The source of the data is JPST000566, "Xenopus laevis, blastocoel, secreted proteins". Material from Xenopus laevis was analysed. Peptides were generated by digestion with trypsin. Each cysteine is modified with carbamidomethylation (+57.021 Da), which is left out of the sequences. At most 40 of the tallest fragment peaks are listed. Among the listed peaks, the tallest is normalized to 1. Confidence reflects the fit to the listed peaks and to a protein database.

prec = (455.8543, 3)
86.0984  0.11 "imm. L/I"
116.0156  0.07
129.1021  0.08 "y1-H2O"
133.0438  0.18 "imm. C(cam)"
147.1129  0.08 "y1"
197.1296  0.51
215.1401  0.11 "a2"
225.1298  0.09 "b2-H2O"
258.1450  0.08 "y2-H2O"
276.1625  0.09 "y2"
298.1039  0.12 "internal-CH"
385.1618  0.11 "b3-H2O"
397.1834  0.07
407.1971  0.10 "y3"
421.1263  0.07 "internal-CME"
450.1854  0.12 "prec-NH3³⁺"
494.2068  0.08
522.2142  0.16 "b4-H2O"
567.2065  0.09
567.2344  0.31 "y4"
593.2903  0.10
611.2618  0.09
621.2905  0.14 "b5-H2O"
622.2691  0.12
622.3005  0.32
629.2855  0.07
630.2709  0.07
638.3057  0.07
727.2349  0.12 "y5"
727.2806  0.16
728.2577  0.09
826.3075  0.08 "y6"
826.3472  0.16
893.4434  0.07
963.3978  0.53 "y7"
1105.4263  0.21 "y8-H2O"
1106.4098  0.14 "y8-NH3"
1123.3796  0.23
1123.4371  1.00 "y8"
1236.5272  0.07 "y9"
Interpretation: ELCHVCCMEK 99%
Precursor mass error: +4.8 ppm
Matched intensity: 63%
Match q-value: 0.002
Observed mass: 1364.541 Da